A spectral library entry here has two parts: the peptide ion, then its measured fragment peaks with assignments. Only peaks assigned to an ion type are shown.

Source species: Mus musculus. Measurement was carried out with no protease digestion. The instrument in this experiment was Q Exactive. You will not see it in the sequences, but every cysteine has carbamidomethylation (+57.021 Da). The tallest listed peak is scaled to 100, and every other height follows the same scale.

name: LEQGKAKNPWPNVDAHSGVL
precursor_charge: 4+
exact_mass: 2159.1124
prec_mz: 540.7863
mass: [101.069, 102.055, 110.071, 132.102, 159.091, 215.138, 243.133, 324.129, 504.756, 512.281, 583.320, 643.992, 698.343, 779.410, 780.397, 797.407, 851.456, 869.473, 893.450, 1008.505, 1124.619, 1152.607, 1363.691, 1872.942, 1911.936, 1929.959, 2029.011]
relInt: [16, 13, 40, 67, 11, 42, 34, 7, 8, 8, 10, 7, 23, 9, 9, 5, 5, 6, 10, 11, 100, 55, 30, 14, 68, 44, 23]
ann: ["Q immonium", "E immonium", "H immonium", "y1", "W immonium", "a2", "b2", "int. DAH", "y10++", "y5", "y6", "b18+++", "y7", "y8-H2O", "b14-H2O++", "y8", "b8-H2O", "b8", "b16++", "y10", "a10", "b10", "b12", "b17", "b18-H2O", "b18", "b19"]
Conf.: high